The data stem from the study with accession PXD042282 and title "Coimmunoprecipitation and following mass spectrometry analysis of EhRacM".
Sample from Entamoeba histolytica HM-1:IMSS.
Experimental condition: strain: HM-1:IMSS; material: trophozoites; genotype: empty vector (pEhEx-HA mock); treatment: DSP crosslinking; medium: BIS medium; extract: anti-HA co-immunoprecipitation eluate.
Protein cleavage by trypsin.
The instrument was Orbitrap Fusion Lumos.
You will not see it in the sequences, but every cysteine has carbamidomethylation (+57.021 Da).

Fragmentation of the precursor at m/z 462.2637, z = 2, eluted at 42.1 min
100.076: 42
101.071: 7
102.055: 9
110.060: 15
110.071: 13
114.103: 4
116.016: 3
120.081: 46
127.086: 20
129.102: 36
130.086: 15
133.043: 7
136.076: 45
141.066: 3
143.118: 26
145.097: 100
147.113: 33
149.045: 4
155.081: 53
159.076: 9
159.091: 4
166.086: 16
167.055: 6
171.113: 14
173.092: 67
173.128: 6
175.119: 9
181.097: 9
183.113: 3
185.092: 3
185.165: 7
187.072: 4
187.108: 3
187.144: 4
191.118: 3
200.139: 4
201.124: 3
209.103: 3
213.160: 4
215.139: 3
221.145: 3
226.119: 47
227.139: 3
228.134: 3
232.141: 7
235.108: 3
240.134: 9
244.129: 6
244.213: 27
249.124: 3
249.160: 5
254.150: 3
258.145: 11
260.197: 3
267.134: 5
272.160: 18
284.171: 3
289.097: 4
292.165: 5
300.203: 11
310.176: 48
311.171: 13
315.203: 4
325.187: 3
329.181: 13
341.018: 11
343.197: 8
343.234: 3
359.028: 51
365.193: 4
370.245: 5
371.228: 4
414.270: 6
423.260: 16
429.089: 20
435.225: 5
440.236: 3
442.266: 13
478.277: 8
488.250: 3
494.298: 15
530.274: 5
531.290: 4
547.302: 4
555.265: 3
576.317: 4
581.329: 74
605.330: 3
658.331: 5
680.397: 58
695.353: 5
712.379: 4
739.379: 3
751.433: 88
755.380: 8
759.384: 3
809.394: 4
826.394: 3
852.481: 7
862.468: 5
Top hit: ATAVSALYK
Confidence: 0.99
PTMs: none
Calculated monoisotopic mass: 922.5124 Da
Organism: Entamoeba histolytica
Measured neutral mass: 922.513 Da
Order taken from the database: none
What each peak is: y1-H2O = 129.10 | y1-NH3 = 130.09 | immonium Y = 136.08 | SA-H2O internal = 141.07 | AV-CO internal = 143.12 | a2 = 145.10 | y1 = 147.11 | b2-H2O = 155.08 | SA internal = 159.08 | AV internal = 171.11 | b2 = 173.09 | VS internal = 187.11 | b3-H2O = 226.12 | AVS-H2O internal = 240.13 | b3 = 244.13 | TAV-H2O internal = 254.15 | AVS internal = 258.15 | TAV internal = 272.16 | y2-H2O = 292.17 | y2 = 310.18 | a4 = 315.20 | b4-H2O = 325.19 | AVSA internal = 329.18 | b4 = 343.20 | VSAL internal = 371.23 | y3 = 423.26 | SALY internal = 435.23 | y4 = 494.30 | y5 = 581.33 | y6 = 680.40 | y7 = 751.43 | y8 = 852.48